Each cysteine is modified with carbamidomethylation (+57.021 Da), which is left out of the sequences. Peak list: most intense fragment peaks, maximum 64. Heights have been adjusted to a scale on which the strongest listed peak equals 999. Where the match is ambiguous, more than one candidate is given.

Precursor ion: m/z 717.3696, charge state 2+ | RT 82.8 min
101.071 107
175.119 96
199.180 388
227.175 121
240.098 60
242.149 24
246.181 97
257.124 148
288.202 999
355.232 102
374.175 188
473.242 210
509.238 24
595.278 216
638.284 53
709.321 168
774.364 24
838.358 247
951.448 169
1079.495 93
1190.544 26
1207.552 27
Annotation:
- imm Q, 101.071
- a2, 199.180
- b2, 227.175
- int IQ, 242.149
- int QQ, 257.124
- b3, 355.232
- y4, 509.238
- y10-H2O++, 595.278
- y5, 638.284
- y6, 709.321
- y7-CH4SO, 774.364
- y7, 838.358
- y8, 951.448
- y9, 1079.495
- y10-NH3, 1190.544
- y10, 1207.552
Candidate: IIQQLEAEQM[Oxidation]SK
Posterior probability: 0.50
Other candidates: IIQQIEAEQM[Oxidation]SK 0.50
I/L variants: identical fragment masses.
Precursor neutral mass: 1432.725 Da

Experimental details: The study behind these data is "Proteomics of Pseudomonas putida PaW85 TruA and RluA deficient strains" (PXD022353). Species: Pseudomonas putida KT2440. Recorded for this sample: strain: PaW85 (KT2440 isogenic); material: whole cells; genotype: truA deletion; medium: M9 glucose + casamino acids; time: mid-log phase. The proteins underwent trypsin digestion. The mass spectrometer was LTQ Orbitrap XL.